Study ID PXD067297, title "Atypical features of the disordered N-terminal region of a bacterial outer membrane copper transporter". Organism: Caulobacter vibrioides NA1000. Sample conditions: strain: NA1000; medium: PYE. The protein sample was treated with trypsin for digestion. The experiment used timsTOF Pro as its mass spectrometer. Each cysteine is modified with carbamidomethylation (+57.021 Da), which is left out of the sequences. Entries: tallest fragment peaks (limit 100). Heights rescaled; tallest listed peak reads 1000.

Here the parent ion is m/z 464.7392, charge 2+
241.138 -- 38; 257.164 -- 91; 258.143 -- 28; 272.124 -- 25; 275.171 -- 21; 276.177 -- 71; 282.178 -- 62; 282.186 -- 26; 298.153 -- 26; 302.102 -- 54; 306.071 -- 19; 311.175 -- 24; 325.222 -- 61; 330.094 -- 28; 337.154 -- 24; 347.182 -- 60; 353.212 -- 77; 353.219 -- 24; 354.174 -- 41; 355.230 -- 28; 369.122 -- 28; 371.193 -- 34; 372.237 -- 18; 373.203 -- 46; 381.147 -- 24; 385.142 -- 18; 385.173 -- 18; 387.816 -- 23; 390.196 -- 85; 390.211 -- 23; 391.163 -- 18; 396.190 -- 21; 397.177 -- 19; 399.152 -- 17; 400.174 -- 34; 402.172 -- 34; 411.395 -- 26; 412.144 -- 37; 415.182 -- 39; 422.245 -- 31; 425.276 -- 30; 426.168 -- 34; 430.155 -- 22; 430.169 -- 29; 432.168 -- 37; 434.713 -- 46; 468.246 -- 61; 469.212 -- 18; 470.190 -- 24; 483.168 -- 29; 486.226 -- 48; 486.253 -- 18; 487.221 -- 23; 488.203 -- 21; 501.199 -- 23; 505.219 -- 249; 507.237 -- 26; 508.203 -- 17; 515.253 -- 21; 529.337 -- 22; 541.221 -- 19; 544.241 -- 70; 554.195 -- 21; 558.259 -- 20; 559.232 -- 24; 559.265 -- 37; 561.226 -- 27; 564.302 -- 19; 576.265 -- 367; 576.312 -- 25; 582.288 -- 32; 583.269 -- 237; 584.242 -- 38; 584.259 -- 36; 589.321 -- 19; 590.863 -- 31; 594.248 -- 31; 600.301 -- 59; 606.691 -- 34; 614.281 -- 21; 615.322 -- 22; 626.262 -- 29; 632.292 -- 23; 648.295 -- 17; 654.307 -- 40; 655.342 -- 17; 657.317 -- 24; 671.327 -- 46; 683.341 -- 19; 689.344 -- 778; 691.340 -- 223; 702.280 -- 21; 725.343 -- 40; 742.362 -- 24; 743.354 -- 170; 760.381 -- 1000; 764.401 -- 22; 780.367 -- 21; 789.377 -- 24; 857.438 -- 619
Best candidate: APALADDQK
How sure: 99%
PTMs: none
Molecular formula: C39H65N11O15
Calculated monoisotopic mass: 927.4662 Da
Bond coverage: 7 of 8
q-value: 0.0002
Protein match: Vitamin B12 receptor (CCNA_01826, A0A0H3C7I0)
Measured neutral mass: 927.464 Da
Termini: one end was not made by the enzyme
Fragment ions: 275.171: y(2), 390.196: y(3), 505.219: y(4), 576.265: y(5), 689.344: y(6), 760.381: y(7), 857.438: y(8), 353.219: b(4), 654.307: b(7), 258.143: y(2)-NH3, 487.221: y(4)-H2O, 488.203: y(4)-NH3, 558.259: y(5)-H2O, 559.232: y(5)-NH3, 671.327: y(6)-H2O, 742.362: y(7)-H2O, 743.354: y(7)-NH3, 325.222: a(4), 282.178: int(PAL), 371.193: int(ALAD), 415.182: int(LADD), 430.155: int(ADDQ), 468.246: int(PALAD), 583.269: int(PALADD)